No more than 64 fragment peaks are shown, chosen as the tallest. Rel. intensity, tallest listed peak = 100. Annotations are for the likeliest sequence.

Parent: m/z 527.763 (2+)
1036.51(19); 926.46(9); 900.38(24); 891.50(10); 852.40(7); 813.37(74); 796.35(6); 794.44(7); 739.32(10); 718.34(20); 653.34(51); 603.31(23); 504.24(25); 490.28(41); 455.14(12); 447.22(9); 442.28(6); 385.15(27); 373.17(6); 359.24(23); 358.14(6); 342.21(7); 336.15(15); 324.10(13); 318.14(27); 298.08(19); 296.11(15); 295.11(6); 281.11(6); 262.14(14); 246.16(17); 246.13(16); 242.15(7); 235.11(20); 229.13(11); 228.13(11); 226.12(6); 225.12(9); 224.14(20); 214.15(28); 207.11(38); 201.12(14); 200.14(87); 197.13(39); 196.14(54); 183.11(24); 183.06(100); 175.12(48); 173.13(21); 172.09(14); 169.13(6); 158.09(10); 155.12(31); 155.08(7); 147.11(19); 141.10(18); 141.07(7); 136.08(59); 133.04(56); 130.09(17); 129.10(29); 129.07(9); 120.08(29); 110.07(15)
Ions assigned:
- 175.12: y1
- 246.16: y2
- 359.24: y3
- 490.28: y4
- 653.34: y5
- 813.37: y6
- 926.46: y7
- 242.15: b2
- 158.09: y1-NH3
- 229.13: y2-NH3
- 342.21: y3-NH3
- 796.35: y6-NH3
- 224.14: b2-H2O
- 225.12: b2-NH3
- 385.15: b3-NH3
- 214.15: a2
- 455.14: internal C[Carbamidomethyl]YM
- 133.04: imm(C(cam))
- 136.08: imm(Y)
Hits:
* QLC[Carbamidomethyl]YMLAR	secure, 99%
Modifications: carbamidomethylation on C3 | Calculated monoisotopic mass: 1053.5100 Da | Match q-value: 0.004 | Observed mass: 1053.511 Da | Residues the ladder does not order: none

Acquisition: Species listed for the study: Spodoptera frugiperda and Trichoplusia ni. Experimental condition: strain: Sf21; material: cells; extract: tryptic peptides, high pH reversed-phase prefractionated; method: MaxQuant Andromeda peak list, HCD FTMS. Peptides were produced with trypsin as the protease. Note that fragments of known charge are reported as if singly charged.